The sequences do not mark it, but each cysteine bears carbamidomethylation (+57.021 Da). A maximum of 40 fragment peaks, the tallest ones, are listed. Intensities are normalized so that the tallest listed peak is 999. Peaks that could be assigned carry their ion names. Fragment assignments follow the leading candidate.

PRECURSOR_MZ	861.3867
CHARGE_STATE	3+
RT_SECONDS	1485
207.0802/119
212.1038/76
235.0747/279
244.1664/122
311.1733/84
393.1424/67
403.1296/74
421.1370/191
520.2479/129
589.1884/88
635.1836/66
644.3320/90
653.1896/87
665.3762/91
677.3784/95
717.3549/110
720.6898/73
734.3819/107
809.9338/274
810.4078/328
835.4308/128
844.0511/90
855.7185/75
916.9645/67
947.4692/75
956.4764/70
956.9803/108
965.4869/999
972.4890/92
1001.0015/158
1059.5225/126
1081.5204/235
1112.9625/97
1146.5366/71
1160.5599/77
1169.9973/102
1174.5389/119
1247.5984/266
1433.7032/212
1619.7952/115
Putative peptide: not identified
Precursor neutral mass: 2581.138 Da

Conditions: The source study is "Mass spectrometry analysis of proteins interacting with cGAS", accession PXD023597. organism=Homo sapiens. The sample: strain: HEK293A; material: cell lysate immunoprecipitate; extract: S-protein agarose pull-down, SDS-PAGE gel slices, trypsin digest. Protein digestion was performed with trypsin. Setup: LTQ Orbitrap Elite, HCD.